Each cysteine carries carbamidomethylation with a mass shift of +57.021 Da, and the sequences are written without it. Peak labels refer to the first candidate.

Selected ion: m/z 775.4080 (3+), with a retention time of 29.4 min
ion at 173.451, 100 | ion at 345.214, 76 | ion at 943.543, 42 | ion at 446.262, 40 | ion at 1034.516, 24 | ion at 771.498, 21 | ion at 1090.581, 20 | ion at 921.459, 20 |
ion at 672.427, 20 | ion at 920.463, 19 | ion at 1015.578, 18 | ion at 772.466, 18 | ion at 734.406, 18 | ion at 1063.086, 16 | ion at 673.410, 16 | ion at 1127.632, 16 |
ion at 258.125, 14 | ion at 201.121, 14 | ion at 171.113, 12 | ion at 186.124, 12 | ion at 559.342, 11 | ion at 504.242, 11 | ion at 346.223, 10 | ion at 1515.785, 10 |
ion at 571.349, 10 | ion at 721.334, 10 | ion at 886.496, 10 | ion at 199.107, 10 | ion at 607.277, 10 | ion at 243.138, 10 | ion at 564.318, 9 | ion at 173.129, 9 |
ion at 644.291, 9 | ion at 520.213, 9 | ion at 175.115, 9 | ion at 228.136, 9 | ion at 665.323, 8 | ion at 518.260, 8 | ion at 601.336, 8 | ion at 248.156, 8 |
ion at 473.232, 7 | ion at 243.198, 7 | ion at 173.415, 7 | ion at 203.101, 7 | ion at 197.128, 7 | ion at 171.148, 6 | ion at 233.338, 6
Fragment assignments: TP-CO internal = 171.113, a2 = 173.129, TP internal = 199.107, b2 = 201.121, y2 = 248.156, y3 = 345.214, y4 = 446.262, y5 = 559.342, b5 = 571.349, y6 = 672.427, b6 = 734.406, y7 = 771.498, b8 = 920.463, b8 13C = 921.459, y9 = 943.543, b9 = 1034.516, y10 = 1090.581, y11-CH4SO = 1127.632, y14-H2O = 1515.785
Proposed sequence: ISLKEYGENVTM[Oxidation]GDVLLTPTK
Posterior probability: 99%
Mods: oxidation on M12 | Theoretical neutral mass: 2323.1981 Da | Precursor mass error: +1.7 ppm | Matched intensity: 52% | Backbone bonds with an ion: 13 of 20 | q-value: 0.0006 | Taxon: Fusobacterium nucleatum | Neutral mass: 2323.202 Da | Order taken from the database: I1-S2, L3-E5, G7-E8, V10-T11, G13-D14, T20-K21

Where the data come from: Species sampled: Fusobacterium nucleatum subsp. nucleatum ATCC 23726. Conditions of this sample: strain: ATCC 23726. The digesting enzyme was trypsin. Acquired on Orbitrap Fusion with HCD.